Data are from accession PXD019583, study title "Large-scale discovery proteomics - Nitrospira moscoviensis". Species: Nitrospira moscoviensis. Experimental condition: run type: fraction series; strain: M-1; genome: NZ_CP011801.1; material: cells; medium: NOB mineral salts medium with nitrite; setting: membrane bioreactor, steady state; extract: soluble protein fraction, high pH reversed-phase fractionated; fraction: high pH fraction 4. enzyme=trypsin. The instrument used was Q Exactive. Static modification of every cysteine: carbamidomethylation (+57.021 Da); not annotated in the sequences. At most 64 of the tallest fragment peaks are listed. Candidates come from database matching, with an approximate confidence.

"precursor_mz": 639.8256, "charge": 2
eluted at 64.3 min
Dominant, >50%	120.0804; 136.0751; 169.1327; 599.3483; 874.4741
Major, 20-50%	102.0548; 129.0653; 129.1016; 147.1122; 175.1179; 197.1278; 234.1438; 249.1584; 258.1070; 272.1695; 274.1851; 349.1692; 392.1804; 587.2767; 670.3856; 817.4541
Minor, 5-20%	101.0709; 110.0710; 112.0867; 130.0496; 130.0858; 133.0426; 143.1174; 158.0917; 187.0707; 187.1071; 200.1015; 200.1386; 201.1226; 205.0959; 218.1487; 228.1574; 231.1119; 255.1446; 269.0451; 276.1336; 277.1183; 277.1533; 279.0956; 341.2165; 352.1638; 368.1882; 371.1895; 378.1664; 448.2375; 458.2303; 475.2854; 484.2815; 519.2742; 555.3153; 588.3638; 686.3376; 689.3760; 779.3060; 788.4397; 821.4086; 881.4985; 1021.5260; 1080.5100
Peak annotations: 175.1179 -> y1 +R | 274.1851 -> y2 +V | 599.3483 -> y5 +PVE | 670.3856 -> y6 +A | 817.4541 -> y7 +F | 874.4741 -> y8 +G | 129.0653 -> b2 +AG | 258.1070 -> b3 +E | 158.0917 -> y1-NH3 | 484.2815 -> y4-H2O | 101.0709 -> a2 | 276.1336 -> internal-GFA | 352.1638 -> internal-FGF | 102.0548 -> imm E | 112.0867 -> imm R-NH3 | 120.0804 -> imm F
ID: AGEFGFAPVEVR (very strong)
PTMs: none; Formula: C59H87N15O17; Explained intensity: 37%; Bonds covered: 8 of 11; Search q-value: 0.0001; From protein: Dihydrolipoyl dehydrogenase (lpd, A0A0K2GJQ9); Location: 60-71; Taxon: Nitrospira moscoviensis; Measured neutral mass: 1277.637 Da